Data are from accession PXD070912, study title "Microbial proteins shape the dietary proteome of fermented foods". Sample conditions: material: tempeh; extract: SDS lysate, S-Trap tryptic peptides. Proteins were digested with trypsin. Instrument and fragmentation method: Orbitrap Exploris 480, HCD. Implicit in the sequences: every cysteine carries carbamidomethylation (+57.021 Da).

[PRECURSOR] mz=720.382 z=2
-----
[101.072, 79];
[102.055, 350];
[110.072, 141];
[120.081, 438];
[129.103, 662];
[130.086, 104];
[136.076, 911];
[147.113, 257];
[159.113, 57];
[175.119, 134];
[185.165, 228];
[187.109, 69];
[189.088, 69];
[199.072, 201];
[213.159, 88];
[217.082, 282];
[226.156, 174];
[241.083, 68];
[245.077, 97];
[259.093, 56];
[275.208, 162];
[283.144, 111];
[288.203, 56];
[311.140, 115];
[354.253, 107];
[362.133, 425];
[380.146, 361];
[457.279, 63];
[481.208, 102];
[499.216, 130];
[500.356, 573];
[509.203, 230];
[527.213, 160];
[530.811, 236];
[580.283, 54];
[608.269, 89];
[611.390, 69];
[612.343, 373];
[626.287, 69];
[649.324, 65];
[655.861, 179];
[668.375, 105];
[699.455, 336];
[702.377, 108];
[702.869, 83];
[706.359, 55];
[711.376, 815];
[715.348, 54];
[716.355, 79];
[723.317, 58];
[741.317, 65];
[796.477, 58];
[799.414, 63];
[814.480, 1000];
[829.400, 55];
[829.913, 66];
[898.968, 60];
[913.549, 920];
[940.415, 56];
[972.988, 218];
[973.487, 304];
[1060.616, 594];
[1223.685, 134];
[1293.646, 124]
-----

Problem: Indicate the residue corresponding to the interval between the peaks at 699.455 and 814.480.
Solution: The separation is 115.025, consistent with aspartate (D) at residue mass 115.027.

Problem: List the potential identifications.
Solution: ESYFVDAQPKKK (very strong, 99%)

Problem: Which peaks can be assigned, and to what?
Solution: 814.480: y7, 913.549: y8, 136.076: Y immonium, 711.376: p-18^2, 129.103: y1-18, 1060.616: y9, 500.356: y4, 120.081: F immonium, 362.133: b3-18, 612.343: y10^2, 380.146: b3, 102.055: a1, 699.455: y6, 217.082: b2, 147.113: y1, 530.811: y9^2, 509.203: b4-18, 199.072: b2-18, 655.861: y11^2, 226.156: internal PK, 275.208: y2, 527.213: b4, 1223.685: y10, 499.216: a4, 1293.646: b11, 311.140: internal YF, 283.144: internal YF-28, 354.253: internal PKK, 130.086: y1-17, 608.269: b5-18, 101.072: Q immonium, 611.390: y5-17, 189.088: a2, 626.287: b5, 741.317: b6, 457.279: y8^2, 796.477: y7-18, 940.415: b8

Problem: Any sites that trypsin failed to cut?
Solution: The peptide has 2, after K10 and K11.

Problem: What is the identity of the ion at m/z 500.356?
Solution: Peak m/z 500.356 -> y4: the last 4 residues (PKKK), charge 1+.